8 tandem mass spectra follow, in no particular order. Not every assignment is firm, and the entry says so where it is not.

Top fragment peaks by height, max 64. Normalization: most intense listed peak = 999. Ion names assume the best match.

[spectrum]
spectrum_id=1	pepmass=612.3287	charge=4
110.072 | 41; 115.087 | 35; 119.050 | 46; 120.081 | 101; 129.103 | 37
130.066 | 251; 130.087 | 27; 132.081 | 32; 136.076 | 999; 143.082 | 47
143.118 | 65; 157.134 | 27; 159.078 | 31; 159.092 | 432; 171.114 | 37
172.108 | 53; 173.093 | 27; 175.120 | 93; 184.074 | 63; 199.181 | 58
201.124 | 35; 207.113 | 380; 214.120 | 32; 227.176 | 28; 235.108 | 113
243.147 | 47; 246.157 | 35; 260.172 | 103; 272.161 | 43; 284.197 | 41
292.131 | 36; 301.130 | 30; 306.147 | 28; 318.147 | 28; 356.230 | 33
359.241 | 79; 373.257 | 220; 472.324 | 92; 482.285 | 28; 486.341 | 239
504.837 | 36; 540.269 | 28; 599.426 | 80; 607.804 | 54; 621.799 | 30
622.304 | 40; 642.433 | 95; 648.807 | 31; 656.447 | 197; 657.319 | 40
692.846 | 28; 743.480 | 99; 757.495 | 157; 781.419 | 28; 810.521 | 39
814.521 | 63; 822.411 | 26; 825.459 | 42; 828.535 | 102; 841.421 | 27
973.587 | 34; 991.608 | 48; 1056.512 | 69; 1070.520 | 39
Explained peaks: y2+ +AR[Methyl] at 260.172, y3+ +L at 373.257, y4+ +L at 486.341, y5+ +L at 599.426, y6+ +G at 656.447, y7+ +T at 757.495, y8+ +A at 828.535, b2+ +AY at 235.108, b3+ +G at 292.131, b8+ at 841.421, b10+ +TN at 1056.512, b11++ +W at 621.799, b12++ +A at 657.319, y1-NH3+ at 172.108, y2-NH3+ at 243.147, y3-NH3+ at 356.230, y8-H2O+ at 810.521, y9-H2O+ at 973.587, b12-NH3++ at 648.807, a2+ at 207.113, internal AA-CO at 115.087, internal AA at 143.082, internal GI-CO at 143.118, internal TG at 159.078, internal GI at 171.114, internal AT at 173.093, internal LL-CO at 199.181, internal AAA at 214.120, internal LL at 227.176, internal GLT at 272.161, internal GLL at 284.197, internal NW at 301.130, internal AAY at 306.147, H immonium at 110.072, Y immonium at 136.076, W immonium at 159.092, b11++ isotope at 622.304
Rank 1: AYGIEHGLTNWAAAYATGLLLAR[Methyl] (confidence 0.75); anything else (confidence 0.25)

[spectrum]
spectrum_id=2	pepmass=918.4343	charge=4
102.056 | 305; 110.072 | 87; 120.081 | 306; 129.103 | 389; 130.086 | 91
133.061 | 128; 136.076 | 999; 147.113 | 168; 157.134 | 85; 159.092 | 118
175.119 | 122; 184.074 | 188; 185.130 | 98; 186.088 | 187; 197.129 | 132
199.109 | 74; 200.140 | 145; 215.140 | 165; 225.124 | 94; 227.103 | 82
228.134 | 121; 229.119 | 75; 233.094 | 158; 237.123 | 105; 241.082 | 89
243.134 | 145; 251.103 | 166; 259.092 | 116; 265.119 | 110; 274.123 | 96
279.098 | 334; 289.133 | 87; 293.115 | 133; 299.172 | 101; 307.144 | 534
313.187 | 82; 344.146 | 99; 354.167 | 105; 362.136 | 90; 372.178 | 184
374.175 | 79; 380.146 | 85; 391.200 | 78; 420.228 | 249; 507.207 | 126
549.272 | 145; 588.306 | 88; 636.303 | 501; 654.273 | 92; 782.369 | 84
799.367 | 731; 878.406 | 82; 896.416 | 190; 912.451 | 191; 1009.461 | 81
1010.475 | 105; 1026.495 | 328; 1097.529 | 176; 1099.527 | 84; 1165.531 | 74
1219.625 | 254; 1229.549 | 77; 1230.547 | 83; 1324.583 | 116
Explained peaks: y1+ +K at 147.113, y2+ +C[Carbamidomethyl] at 307.144, y3+ +L at 420.228, y4+ +E at 549.272, y5+ +S at 636.303, y6+ +Y at 799.367, y7+ +L at 912.451, y8+ +N at 1026.495, y9+ +A at 1097.529, b2+ +YD at 279.098, b4+ +LD at 507.207, b5+ +F at 654.273, b6+ +K at 782.369, b7+ +N at 896.416, b11+ at 1324.583, b20++ at 1229.549, y1-H2O+ at 129.103, y1-NH3+ at 130.086, y2-H2O+ at 289.133, y8-NH3+ at 1009.461, b3-H2O+ at 374.175, b7-H2O+ at 878.406, b17-NH3++ at 1010.475, a2+ at 251.103, internal LA-CO at 157.134, internal LA at 185.130, internal AN at 186.088, internal LT-H2O at 197.129, internal PE-CO at 199.109, internal NL-CO at 200.140, internal LT at 215.140, internal EL-H2O at 225.124, internal PE at 227.103, internal NL at 228.134, internal DL at 229.119, internal TY-CO at 237.123, internal EE-H2O at 241.082, internal EL at 243.134, internal EE at 259.092, internal TY at 265.119, internal LC[Carbamidomethyl] at 274.123, internal YE at 293.115, internal LAN at 299.172, internal PSK at 313.187, internal DLD at 344.146, internal EEL-H2O at 354.167, internal YSE-H2O at 362.136, internal EEL at 372.178, internal YSE at 380.146, internal DFK at 391.200, E immonium at 102.056, F immonium at 120.081, Y immonium at 136.076, W immonium at 159.092
Rank 1: YDLDFKNPESDPSKWLTYEELANLYSELC[Carbamidomethyl]K via the M+3 peak (confidence 0.98)

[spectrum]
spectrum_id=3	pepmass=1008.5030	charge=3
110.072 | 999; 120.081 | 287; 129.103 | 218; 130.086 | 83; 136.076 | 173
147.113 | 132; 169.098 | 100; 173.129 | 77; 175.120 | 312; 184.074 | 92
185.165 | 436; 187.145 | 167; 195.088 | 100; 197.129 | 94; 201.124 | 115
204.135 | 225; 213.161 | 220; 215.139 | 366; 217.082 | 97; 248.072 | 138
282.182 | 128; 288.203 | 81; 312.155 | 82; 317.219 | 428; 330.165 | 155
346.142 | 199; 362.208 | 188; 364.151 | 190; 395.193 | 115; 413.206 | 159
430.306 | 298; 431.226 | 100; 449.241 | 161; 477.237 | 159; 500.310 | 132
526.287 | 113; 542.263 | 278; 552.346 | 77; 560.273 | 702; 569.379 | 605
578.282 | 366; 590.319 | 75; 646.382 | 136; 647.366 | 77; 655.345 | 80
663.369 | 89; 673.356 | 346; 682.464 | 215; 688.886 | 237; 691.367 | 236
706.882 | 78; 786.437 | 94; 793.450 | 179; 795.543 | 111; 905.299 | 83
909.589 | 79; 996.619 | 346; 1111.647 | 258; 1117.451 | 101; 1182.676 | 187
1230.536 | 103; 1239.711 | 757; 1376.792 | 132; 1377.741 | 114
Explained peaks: y1+ +R at 175.120, y2+ +L at 288.203, y5+ +PAI at 569.379, y6+ +L at 682.464, y7+ +L at 795.543, y8+ +N at 909.589, y9+ +S at 996.619, y10+ +D at 1111.647, y11+ +A at 1182.676, y12+ +G at 1239.711, y13+ +H at 1376.792, y13++ at 688.886, b2+ +LV at 213.161, b9+ at 1117.451, b10+ +I at 1230.536, y5-NH3+ at 552.346, b3-H2O+ at 282.182, a2+ at 185.165, internal PA at 169.098, internal SL-CO at 173.129, internal HG at 195.088, internal SL at 201.124, internal SC[Carbamidomethyl] at 248.072, H immonium at 110.072, F immonium at 120.081
Rank 1: LVSC[Carbamidomethyl]FDHEEIGSLSAHGADSNLLPAILR via the M+2 peak (confidence 0.99)

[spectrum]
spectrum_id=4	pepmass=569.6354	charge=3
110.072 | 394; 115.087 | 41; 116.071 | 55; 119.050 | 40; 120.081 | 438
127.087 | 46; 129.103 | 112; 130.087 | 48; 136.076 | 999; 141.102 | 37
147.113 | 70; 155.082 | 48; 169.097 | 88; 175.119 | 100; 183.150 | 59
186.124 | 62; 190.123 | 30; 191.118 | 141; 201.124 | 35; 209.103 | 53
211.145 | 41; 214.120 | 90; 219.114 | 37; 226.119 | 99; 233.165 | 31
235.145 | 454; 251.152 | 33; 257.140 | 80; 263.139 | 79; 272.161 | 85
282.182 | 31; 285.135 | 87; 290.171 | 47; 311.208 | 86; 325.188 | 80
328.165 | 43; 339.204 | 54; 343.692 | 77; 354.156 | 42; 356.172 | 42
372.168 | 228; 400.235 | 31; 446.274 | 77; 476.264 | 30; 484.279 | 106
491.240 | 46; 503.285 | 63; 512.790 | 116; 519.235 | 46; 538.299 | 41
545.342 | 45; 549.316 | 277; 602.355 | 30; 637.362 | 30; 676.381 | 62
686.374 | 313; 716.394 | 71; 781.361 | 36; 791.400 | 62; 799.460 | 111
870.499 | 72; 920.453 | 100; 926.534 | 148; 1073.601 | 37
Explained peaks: y1+ +K at 147.113, y2+ +E[Methyl] at 290.171, y4+ +NV at 503.285, y5+ +V at 602.355, y6+ +N at 716.394, y8+ +PI at 926.534, y9+ +F at 1073.601, b2+ +YV at 263.139, b6+ at 781.361, y1-H2O+ at 129.103, y1-NH3+ at 130.087, y2-H2O+ at 272.161, a2+ at 235.145, internal PI-CO at 183.150, internal NV-CO at 186.124, internal AH at 209.103, internal PI at 211.145, internal NV at 214.120, internal HF-CO at 257.140, internal HF at 285.135, internal PIN at 325.188, internal AHF at 356.172, internal YAH at 372.168, internal YAHF at 519.235, internal PINVN at 538.299, H immonium at 110.072, F immonium at 120.081, Y immonium at 136.076
Rank 1: YVYAHFPINVNVE[Methyl]K (confidence 0.75); anything else (confidence 0.25)

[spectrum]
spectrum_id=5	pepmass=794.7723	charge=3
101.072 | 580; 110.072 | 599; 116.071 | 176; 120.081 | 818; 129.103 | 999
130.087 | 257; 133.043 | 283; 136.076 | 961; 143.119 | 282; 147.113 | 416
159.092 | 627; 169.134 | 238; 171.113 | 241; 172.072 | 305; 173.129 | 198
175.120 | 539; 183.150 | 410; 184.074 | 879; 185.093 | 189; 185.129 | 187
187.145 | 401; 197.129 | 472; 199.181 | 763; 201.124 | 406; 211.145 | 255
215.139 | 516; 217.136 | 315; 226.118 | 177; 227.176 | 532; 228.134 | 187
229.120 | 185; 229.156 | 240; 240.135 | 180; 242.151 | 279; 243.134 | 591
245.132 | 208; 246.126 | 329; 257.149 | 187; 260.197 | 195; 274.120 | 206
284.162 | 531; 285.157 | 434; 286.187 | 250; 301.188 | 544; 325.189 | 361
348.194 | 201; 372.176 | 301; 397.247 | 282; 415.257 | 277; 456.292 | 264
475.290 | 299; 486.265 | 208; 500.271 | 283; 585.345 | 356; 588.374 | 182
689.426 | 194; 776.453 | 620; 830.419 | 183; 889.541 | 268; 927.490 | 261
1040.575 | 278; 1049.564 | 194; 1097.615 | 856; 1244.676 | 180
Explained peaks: y1+ +K at 147.113, y2+ +L at 260.197, y4+ +NT at 475.290, y5+ +I at 588.374, y6+ +T at 689.426, y7+ +S at 776.453, y8+ +L at 889.541, y9+ +C[Carbamidomethyl] at 1049.564, y17++ at 927.490, b2+ +IL at 227.176, b4+ +ST at 415.257, y1-H2O+ at 129.103, y1-NH3+ at 130.087, b4-H2O+ at 397.247, a2+ at 199.181, C(cam) immonium at 133.043
Rank 1: ILSTLLSTSDVTTC[Carbamidomethyl]LSTINTLK via the M+1 peak (confidence 0.99)

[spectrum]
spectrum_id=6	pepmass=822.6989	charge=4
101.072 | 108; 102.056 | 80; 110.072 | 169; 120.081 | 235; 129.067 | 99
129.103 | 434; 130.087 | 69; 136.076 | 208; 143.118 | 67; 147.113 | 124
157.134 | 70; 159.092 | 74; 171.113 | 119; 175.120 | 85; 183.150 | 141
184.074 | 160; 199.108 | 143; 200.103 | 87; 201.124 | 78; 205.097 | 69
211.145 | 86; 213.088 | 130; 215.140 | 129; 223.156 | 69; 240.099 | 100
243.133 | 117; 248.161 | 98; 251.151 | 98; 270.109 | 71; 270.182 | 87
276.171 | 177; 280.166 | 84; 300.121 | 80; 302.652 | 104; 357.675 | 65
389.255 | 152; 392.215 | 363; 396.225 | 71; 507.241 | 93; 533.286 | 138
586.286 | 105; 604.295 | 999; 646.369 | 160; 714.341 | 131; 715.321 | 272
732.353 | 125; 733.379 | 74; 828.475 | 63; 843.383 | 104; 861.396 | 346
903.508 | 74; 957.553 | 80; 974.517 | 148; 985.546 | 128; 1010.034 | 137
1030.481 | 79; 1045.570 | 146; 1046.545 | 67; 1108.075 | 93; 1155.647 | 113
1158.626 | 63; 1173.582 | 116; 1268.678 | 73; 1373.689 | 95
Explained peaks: y1+ +K at 147.113, y2+ +T at 248.161, y4+ +GS at 392.215, y5+ +D at 507.241, y6+ +P at 604.295, y6++ at 302.652, y7+ +Q at 732.353, y8+ +E at 861.396, y12+ at 1173.582, y14+ +SI at 1373.689, y20++ at 1010.034, b2+ +FK at 276.171, b3+ +L at 389.255, b9+ at 985.546, b11+ +LG at 1155.647, b18++ at 957.553, y1-H2O+ at 129.103, y1-NH3+ at 130.087, y3-H2O++ at 159.092, y6-H2O+ at 586.286, y7-H2O+ at 714.341, y7-NH3+ at 715.321, y7-H2O++ at 357.675, y8-H2O+ at 843.383, internal GA at 129.067, internal LG-CO at 143.118, internal LG at 171.113, internal LP-CO at 183.150, internal PT at 199.108, internal GAA at 200.103, internal IS at 201.124, internal LP at 211.145, internal PD at 213.088, internal IE-CO at 215.140, internal HI-CO at 223.156, internal IE at 243.133, internal HI at 251.151, internal PDG at 270.109, internal VLG at 270.182, internal PDS at 300.121, internal PIGQ at 396.225, internal PIGQH at 533.286, internal PIGQHI at 646.369, Q immonium at 101.072, E immonium at 102.056, H immonium at 110.072, F immonium at 120.081
Rank 1: FKLPTPDSVLGLPIGQHISIGAAIEQPDGSTK via the M+1 peak (confidence 0.90)

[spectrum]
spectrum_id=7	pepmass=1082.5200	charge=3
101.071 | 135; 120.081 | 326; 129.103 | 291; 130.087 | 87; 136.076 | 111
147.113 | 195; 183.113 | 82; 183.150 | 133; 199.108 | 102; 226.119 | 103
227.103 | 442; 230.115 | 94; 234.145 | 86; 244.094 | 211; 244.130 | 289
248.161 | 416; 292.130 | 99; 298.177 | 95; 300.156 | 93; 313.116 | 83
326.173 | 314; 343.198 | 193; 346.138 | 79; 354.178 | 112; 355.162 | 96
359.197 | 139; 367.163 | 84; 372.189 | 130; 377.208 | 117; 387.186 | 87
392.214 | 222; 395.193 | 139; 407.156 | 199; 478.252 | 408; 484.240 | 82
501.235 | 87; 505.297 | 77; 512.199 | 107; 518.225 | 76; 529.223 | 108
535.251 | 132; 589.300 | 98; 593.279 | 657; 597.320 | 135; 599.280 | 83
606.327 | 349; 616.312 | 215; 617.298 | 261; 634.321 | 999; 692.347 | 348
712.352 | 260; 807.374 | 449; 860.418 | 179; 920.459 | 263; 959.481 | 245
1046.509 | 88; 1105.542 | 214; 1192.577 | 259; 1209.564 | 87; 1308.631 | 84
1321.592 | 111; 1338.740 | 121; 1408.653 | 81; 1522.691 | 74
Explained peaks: y1+ +K at 147.113, y2+ +T at 248.161, y3+ +E at 377.208, y4+ +T at 478.252, y5+ +D at 593.279, y6+ +V at 692.347, y7+ +D at 807.374, y8+ +L at 920.459, y10+ +GQ at 1105.542, y11+ +S at 1192.577, y13+ +SE at 1408.653, y14+ +N at 1522.691, b2+ +KD at 244.130, b3+ +Q at 372.189, b4+ +Y at 535.251, b5+ +V at 634.321, b7+ +PE at 860.418, b8+ +V at 959.481, b9+ +S at 1046.509, y1-H2O+ at 129.103, y1-NH3+ at 130.087, y3-H2O+ at 359.197, b2-H2O+ at 226.119, b2-NH3+ at 227.103, b3-H2O+ at 354.178, b3-NH3+ at 355.162, b4-NH3+ at 518.225, b5-H2O+ at 616.312, b5-NH3+ at 617.298, a5+ at 606.327, internal TQ at 230.115, internal DQ at 244.094, internal QY at 292.130, internal ALD at 300.156, internal VPE at 326.173, internal EVSA at 387.186, internal DQY at 407.156, internal PEVSA at 484.240, Q immonium at 101.071, F immonium at 120.081, Y immonium at 136.076
Rank 1: KDQYVPEVSALDFTQNSESGQLDVDTETK via the M+2 peak (confidence 0.95)

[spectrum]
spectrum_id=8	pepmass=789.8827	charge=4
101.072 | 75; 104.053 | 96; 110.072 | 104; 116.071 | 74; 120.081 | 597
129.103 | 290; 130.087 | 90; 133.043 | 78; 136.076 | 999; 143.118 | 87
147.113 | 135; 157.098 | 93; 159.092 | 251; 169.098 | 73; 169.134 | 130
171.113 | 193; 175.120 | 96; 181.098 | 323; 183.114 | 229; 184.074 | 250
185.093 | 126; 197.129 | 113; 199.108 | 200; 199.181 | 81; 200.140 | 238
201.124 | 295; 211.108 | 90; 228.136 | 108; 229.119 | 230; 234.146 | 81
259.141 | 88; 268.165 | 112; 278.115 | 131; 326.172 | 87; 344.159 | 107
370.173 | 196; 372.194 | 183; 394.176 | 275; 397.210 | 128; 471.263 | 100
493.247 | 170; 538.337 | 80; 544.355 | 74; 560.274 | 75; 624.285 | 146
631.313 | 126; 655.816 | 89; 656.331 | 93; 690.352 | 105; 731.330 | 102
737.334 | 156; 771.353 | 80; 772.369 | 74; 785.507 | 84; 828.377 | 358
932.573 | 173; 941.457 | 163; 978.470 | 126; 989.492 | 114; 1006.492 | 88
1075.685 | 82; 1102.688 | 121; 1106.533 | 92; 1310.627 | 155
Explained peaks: y1+ +K at 147.113, y2+ +S at 234.146, y3+ +C[Carbamidomethyl] at 394.176, y4+ +V at 493.247, y5+ +M at 624.285, y6+ +F at 771.353, y7+ +G at 828.377, y8+ +I at 941.457, y12+ at 1310.627, y12++ at 655.816, b2+ +EV at 229.119, b9+ at 1006.492, y1-H2O+ at 129.103, y1-NH3+ at 130.087, b2-H2O+ at 211.108, a2+ at 201.124, internal VA-CO at 143.118, internal PS-CO at 157.098, internal PV-CO at 169.134, internal VA at 171.113, internal PT-H2O at 181.098, internal PS at 185.093, internal PV at 197.129, internal PT at 199.108, internal PVA at 268.165, internal PSGQ at 370.173, internal PVAE at 397.210, internal PVAEY at 560.274, internal PVAEYA at 631.313, Q immonium at 101.072, M immonium at 104.053, F immonium at 120.081, C(cam) immonium at 133.043, Y immonium at 136.076
Rank 1: EVFPVAEYAYTTIPTYPSGQIGFMVC[Carbamidomethyl]SK via the M+1 peak (confidence 0.90)

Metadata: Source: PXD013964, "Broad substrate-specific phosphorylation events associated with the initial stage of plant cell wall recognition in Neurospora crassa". This one is from Neurospora crassa. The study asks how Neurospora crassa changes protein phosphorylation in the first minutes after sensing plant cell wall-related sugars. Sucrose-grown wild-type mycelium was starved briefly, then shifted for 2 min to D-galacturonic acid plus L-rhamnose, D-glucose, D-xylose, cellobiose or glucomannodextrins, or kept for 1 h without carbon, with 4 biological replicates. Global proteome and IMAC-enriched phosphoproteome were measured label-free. Protease: trypsin. Instrument for these spectra: Q Exactive.